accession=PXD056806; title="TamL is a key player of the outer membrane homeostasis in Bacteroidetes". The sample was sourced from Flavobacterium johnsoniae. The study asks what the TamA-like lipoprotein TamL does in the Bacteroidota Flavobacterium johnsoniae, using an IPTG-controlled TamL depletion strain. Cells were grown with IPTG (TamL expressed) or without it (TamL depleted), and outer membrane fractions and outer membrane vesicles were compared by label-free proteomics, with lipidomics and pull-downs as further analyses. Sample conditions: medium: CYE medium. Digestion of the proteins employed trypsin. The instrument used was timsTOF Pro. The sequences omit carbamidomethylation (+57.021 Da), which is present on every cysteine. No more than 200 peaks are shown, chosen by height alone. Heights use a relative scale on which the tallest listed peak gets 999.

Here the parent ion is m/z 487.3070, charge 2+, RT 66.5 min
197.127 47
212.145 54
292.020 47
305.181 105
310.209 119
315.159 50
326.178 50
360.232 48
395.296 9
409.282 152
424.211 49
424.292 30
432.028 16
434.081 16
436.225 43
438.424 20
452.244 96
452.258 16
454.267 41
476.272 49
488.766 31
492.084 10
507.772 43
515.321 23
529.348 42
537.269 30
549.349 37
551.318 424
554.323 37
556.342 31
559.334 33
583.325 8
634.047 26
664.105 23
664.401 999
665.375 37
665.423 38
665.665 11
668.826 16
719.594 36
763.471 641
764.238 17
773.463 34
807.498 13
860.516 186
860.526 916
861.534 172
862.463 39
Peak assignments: y3 +TGK = 305.18; y4 +F = 452.24; y5 +V = 551.32; y6 +I = 664.40; y7 +V = 763.47; y8 +P = 860.53; b3 +LPV = 310.21; internal-PV = 197.13; internal-PVIV = 409.28; y8 13C = 861.53
Candidates, best first:
* LPVIVFTGK, very strong, 99%
Modifications: none
Elemental formula: C48H80N10O11
Explained intensity: 73%
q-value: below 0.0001
Observed mass: 972.599 Da
Stretches of unproven order: T7-K9